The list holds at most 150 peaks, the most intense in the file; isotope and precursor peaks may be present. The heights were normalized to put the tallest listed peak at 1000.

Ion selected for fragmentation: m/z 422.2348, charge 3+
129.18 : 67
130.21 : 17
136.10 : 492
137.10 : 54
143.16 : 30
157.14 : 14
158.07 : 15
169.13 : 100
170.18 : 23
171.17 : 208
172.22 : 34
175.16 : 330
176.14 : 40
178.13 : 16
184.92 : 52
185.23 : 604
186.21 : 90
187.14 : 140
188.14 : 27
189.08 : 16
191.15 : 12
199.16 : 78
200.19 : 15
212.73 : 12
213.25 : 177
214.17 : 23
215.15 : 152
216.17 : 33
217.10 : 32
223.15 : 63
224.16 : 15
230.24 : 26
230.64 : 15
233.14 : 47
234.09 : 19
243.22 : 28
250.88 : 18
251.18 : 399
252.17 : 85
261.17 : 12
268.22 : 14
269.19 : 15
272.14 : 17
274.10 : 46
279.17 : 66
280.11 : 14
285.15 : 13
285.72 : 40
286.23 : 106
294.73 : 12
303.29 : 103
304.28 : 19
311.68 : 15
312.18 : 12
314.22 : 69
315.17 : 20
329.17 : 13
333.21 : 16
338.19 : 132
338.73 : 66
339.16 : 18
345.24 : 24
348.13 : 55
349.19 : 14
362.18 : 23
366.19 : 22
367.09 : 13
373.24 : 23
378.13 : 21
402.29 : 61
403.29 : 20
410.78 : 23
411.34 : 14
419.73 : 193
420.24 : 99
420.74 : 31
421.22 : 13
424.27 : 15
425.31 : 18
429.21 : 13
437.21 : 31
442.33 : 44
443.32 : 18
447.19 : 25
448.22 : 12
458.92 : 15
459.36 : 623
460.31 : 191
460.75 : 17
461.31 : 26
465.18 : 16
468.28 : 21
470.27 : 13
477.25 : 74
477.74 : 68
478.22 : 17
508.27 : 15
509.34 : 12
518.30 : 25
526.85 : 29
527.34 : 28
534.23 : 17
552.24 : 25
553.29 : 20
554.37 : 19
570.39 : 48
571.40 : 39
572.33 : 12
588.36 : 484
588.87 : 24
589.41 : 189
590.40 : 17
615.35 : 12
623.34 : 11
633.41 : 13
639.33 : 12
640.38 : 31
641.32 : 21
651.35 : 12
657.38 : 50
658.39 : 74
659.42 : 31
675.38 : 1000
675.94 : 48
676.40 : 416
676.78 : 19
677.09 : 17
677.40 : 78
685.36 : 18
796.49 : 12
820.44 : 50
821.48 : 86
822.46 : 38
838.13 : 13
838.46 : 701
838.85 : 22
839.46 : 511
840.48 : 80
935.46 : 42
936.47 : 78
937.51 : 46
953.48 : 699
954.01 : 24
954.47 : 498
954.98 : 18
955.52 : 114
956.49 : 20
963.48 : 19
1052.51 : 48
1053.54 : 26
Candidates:
1. IVVDYSEGVKR (99%)
Calculated mass: 1263.6823 Da | Share of listed intensity explained: 50% | Backbone bonds with an ion: 9 of 10 | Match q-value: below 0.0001 | Species: Trichodesmium erythraeum | Precursor neutral mass: 1263.683 Da
Annotated peaks:
- y1, 175.16
- y2, 303.29
- y3, 402.29
- y4, 459.36
- y5, 588.36
- y6, 675.38
- y6^2+, 338.19
- y7, 838.46
- y7^2+, 419.73
- y8, 953.48
- y8^2+, 477.25
- y9, 1052.51
- y9^2+, 526.85
- b2, 213.25
- y4-NH3, 442.33
- y7-NH3, 821.48
- a2, 185.23
- immonium Y, 136.10
- y3 M+1, 403.29
- y4-NH3 M+1, 443.32
- y4 M+1, 460.31
- y7-NH3 M+1, 822.46
- y9 M+1, 1053.54

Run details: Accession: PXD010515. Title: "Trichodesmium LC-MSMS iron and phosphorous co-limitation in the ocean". Species of origin: Trichodesmium erythraeum IMS101. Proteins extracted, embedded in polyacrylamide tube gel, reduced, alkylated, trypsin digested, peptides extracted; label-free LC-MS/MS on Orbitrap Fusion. Conditions of this sample: strain: IMS101. The proteins had been digested by trypsin. Measured on Orbitrap Fusion. Fragment masses are of low resolution, good to about 0.5 m/z.